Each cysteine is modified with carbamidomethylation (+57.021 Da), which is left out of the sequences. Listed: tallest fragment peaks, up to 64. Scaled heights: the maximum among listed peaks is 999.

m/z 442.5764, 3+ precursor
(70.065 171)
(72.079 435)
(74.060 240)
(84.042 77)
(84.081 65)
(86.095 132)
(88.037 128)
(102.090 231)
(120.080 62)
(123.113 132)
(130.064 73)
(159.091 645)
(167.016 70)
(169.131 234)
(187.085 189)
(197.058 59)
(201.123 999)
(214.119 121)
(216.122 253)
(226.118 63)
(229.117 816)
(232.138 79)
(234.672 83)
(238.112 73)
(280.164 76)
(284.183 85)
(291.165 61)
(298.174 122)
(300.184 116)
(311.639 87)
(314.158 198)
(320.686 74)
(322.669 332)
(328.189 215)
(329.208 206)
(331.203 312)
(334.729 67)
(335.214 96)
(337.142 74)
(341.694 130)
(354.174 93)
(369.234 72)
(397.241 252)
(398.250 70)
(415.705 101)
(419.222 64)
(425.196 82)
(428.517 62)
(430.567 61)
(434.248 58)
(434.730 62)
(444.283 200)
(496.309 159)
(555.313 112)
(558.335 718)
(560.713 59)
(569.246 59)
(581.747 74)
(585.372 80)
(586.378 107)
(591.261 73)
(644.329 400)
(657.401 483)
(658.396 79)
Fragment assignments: 159.091: Imm-W, 72.079: Imm-V, 644.329: y6, 322.669: y6++, 397.241: b4, 74.060: y1++, 169.131: a2, 314.158: y6-NH3++, 70.065: Imm-P, 496.309: b5, 298.174: b3, 415.705: y7++, 354.174: internal PQQ, 280.164: b3-H2O, 84.081: Imm-K-NH3, 419.222: y4, 291.165: y3
Interpretation: PVTVVWPQQSGK
Conf.: 98%
Chemical formula: C61H96N16O17 | Monoisotopic mass: 1324.7139 Da | Cleavages seen: 7 of 11 | Organism: Haloferax mediterranei

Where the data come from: The sample originates from Haloferax mediterranei ATCC 33500. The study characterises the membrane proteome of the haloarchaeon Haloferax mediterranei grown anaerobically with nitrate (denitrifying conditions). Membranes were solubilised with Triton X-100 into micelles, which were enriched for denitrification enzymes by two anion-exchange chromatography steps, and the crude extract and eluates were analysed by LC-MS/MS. Sample conditions: strain: R-4 (ATCC 33500); material: membrane fraction (detergent micelles); genotype: wild type; treatment: anaerobic with 50 mM nitrate (denitrifying); time: 6 days anaerobic incubation; medium: 20% salt water with 0.5% yeast extract; extract: Triton X-100 solubilised membrane proteins; method: reversed-phase peptide LC, positive ESI QTOF, Auto MS/MS. The sample was digested using trypsin. Method used for fragmentation: CID.